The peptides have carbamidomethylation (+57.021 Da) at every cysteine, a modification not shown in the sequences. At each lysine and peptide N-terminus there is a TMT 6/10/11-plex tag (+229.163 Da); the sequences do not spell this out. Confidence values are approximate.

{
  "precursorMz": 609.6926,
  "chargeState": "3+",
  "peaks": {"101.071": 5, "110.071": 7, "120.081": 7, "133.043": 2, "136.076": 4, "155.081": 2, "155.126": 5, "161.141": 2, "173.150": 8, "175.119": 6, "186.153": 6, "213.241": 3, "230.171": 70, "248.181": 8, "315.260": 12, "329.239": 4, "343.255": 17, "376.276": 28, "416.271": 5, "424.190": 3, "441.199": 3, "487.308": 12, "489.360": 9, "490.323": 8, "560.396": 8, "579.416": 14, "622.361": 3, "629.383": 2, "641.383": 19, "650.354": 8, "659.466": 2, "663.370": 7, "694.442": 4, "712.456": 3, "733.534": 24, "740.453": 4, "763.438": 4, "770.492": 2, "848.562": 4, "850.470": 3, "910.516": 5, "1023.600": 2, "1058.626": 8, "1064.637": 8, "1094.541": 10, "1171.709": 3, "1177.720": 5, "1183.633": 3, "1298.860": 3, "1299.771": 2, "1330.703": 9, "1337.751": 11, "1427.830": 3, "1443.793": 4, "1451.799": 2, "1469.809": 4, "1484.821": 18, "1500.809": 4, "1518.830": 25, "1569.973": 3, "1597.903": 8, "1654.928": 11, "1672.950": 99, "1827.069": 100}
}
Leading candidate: LFCLSEDKK - almost certain, 99%
Modified residues: only the fixed ones
Molecular formula: C74[13C]12H142N15[15N]3O22S
Monoisotopic mass: 1826.0580 Da
Precursor error: -1.1 ppm
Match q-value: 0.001
Precursor neutral mass: 1826.056 Da
Termini: one end was not made by the enzyme
Matched peaks: 1827.07 prec+, 230.17 intact tag, 376.28 y1+, 733.53 y2+, 1484.82 y8+, 343.26 b1+, 315.26 a1+, 1337.75 y7+, 1094.54 b7+, 490.32 b2+, 1064.64 y5+, 650.35 b3+, 120.08 imm(F), 416.27 y3-NH3++, 1177.72 y6+, 848.56 y3+, 763.44 b4+, 850.47 b5+, 622.36 a3+, 133.04 imm(C(cam)), 1451.80 b8+

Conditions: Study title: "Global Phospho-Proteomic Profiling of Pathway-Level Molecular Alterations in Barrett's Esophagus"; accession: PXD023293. Organism(s): Homo sapiens. Protease used: trypsin. Source instrument: Q Exactive HF-X. Note that fragments of known charge are reported as if singly charged.